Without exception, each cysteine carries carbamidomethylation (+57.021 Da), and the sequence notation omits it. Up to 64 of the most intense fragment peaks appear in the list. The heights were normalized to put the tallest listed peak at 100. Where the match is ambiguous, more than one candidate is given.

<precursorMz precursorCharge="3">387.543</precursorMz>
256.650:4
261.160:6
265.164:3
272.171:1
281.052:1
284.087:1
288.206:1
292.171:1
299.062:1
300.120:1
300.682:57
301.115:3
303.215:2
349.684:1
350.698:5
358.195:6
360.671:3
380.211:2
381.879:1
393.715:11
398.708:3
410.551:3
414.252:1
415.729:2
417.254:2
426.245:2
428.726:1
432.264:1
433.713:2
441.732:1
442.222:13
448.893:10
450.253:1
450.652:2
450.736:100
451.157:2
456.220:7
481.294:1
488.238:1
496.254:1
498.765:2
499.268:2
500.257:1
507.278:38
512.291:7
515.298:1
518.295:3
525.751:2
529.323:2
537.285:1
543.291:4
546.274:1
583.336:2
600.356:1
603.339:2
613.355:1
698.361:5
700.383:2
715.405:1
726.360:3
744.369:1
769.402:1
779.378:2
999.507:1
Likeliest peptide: FLNADAPTRR (0.99)
Modified residues: none; Elemental formula: C50H81N17O15; Share of listed intensity explained: 76%; Protein: DnaK family protein (MXAN_3778, Q1D5W3); Observed mass: 1159.607 Da; Order not shown by the fragments: T8-R10
Fragment matches: y4-NH3²⁺ at 256.650, b2 at 261.160, y4²⁺ at 265.164, y5-NH3²⁺ at 292.171, y5²⁺ at 300.682, int. NAD at 301.115, y6-NH3²⁺ at 349.684, y6²⁺ at 358.195, y7²⁺ at 393.715, int. APTR at 426.245, y3 at 432.264, y8-H2O²⁺ at 441.732, y8-NH3²⁺ at 442.222, y8²⁺ at 450.736, y9-NH3²⁺ at 498.765, y9-NH3²⁺ 13C at 499.268, y9²⁺ at 507.278, y4-NH3 at 512.291, y4 at 529.323, y5-NH3 at 583.336, y5 at 600.356, y6-NH3 at 698.361, y7-NH3 at 769.402

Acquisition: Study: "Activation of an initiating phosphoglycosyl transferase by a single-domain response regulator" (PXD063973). Species: Myxococcus xanthus DK 1622. Cleavage enzyme: trypsin. The fragmentation method was HCD, and the measurements were made on Orbitrap Exploris 480.